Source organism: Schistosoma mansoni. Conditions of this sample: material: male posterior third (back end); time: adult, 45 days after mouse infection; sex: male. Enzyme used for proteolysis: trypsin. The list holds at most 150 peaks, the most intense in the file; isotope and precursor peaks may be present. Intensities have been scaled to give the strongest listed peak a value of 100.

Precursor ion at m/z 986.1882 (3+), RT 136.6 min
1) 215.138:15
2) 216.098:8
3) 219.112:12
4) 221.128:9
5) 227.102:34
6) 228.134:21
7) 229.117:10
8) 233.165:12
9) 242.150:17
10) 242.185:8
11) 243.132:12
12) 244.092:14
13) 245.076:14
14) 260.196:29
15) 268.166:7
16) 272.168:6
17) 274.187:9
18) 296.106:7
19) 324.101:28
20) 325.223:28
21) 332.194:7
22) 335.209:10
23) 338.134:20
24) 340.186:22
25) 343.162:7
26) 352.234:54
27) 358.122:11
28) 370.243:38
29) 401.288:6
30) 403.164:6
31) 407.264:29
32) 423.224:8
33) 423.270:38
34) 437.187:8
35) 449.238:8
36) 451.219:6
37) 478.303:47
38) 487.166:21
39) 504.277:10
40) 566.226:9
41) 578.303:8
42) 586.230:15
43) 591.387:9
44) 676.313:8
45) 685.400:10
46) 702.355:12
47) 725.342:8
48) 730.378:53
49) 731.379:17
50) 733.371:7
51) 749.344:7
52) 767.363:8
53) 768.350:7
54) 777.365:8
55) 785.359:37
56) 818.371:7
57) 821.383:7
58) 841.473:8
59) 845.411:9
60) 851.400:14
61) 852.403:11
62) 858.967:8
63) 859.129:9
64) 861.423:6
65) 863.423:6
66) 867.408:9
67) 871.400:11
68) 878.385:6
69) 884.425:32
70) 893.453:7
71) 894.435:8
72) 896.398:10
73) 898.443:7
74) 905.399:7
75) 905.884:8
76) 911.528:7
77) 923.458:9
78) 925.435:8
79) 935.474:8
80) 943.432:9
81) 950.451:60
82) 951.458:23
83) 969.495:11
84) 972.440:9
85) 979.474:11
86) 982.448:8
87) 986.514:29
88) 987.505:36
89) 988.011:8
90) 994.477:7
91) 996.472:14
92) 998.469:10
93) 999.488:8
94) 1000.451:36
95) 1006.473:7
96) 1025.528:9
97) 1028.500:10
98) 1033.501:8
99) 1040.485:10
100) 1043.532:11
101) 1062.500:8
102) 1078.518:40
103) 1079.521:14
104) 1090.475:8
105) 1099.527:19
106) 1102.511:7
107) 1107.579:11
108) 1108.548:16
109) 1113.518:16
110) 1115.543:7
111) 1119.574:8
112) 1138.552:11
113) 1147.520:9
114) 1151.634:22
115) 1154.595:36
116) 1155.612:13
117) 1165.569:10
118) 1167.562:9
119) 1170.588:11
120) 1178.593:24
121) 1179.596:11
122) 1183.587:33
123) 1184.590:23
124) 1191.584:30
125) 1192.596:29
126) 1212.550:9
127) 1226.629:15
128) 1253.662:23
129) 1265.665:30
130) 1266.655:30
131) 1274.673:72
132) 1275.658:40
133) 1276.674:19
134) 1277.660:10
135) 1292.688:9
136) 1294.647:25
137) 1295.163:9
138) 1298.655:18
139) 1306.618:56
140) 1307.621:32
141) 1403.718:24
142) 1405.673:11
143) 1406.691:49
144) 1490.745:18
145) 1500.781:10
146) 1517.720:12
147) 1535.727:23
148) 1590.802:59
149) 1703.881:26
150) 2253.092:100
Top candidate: KIQPELTTNEVITSHDSSTNGLIAFIK
Confidence: 90%
Runners-up: n/a
Chemical formula: C130H214N34O44
Mass error: -4.2 ppm
Matched intensity: 25%
Backbone bonds with an ion: 12 of 26
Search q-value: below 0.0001
Species: Schistosoma mansoni
Peak annotations: 2253.092 -> b21 | 1590.802 -> y15 | 352.234 -> b3-H2O | 478.303 -> y4 | 1275.658 -> b24 2+ | 370.243 -> b3 | 1154.595 -> b10 | 1183.587 -> b22 2+ | 1266.655 -> b24-H2O 2+ | 1265.665 -> y12 | 260.196 -> y2 | 407.264 -> y3 | 1703.881 -> y16 | 1253.662 -> b11 | 340.186 -> internal-PEL | 504.277 -> b9-H2O 2+ | 591.387 -> y5 | 242.185 -> b2 | 332.194 -> internal-IAF | 893.453 -> y17-NH3 2+ | 343.162 -> internal-NEV | 911.528 -> b8